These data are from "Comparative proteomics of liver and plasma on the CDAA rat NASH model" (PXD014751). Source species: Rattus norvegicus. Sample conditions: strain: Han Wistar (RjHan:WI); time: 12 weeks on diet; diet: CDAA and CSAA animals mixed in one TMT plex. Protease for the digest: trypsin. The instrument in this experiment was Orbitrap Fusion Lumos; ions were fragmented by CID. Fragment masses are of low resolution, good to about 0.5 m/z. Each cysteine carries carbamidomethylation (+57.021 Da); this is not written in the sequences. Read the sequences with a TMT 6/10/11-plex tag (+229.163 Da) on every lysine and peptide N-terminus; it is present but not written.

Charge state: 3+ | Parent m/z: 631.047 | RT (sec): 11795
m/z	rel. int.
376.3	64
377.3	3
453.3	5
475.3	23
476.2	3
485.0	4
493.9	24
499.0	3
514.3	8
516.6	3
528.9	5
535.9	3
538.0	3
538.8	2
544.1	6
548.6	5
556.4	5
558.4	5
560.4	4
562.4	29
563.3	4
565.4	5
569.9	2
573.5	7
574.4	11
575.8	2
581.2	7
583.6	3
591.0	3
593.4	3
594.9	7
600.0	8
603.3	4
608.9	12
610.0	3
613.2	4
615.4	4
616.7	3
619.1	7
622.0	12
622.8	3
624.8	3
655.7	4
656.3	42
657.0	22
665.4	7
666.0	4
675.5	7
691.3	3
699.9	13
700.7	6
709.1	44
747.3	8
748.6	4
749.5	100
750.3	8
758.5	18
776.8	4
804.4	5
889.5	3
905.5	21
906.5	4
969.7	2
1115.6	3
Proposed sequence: FANEITPITISVK (very high)
Share of listed intensity explained: 47%; Bond coverage: 8 of 12; Source protein: Acetyl-CoA acetyltransferase, mitochondrial (Acat1, P17764); Location: 228-240; Protein's organism: Rattus norvegicus
Assigned peaks:
- 376.3: y1
- 475.3: y2
- 476.2: y2 13C
- 493.9: y7^2+
- 562.4: y3 or b3
- 600.0: b9-18^2+
- 608.9: b9^2+
- 656.3: b10-18^2+
- 675.5: y4
- 691.3: b4
- 699.9: b11-18^2+
- 709.1: b11^2+
- 804.4: b5
- 889.5: y6
- 905.5: b6
- 906.5: b6 13C
- 1115.6: b8